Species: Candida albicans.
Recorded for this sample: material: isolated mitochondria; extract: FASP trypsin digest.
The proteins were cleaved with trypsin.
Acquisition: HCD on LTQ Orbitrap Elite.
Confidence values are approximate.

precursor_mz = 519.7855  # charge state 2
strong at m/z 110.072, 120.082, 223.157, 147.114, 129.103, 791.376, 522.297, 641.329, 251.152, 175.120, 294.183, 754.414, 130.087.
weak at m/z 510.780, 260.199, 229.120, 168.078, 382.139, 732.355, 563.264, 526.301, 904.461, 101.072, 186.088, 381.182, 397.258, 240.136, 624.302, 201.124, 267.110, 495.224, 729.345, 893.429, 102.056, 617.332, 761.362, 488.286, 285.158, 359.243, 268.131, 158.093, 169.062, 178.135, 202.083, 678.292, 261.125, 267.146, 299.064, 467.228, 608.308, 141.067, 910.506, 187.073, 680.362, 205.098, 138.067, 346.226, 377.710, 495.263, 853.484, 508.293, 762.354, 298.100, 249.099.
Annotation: 147.114 -> y1 | 260.199 -> y2 | 397.258 -> y3 | 526.301 -> y4 | 641.329 -> y5 | 754.414 -> y6 | 377.710 -> y6++ | 853.484 -> y7 | 910.506 -> y8 | 186.088 -> b2 | 285.158 -> b3 | 129.103 -> y1-H2O | 130.087 -> y1-NH3 | 508.293 -> y4-H2O | 168.078 -> b2-H2O | 169.062 -> b2-NH3 | 267.146 -> b3-H2O | 268.131 -> b3-NH3 | 495.263 -> b5-H2O | 624.302 -> b6-H2O | 761.362 -> b7-H2O | 381.182 -> b7-H2O++ | 101.072 -> a1 | 158.093 -> a2 | 510.780 -> p-H2O++ | 201.124 -> LD-CO internal | 223.157 -> HL-CO internal | 229.120 -> LD internal | 249.099 -> EH-H2O internal | 251.152 -> HL internal | 267.110 -> EH internal | 382.139 -> DEH internal | 495.224 -> LDEH internal | 102.056 -> immonium E | 110.072 -> immonium H
Likeliest peptide: QGVLDEHLK (confident)
PTMs: none | Molecular formula: C45H75N13O15 | Monoisotopic mass: 1037.5506 Da | Explained intensity: 61% | From protein: Phosphatidyl synthase (SRG1, A0A1D8PNE5) | Position in protein: 364-372 | Species: Candida albicans | Precursor neutral mass: 1037.556 Da | Order not fixed by the main ion series: none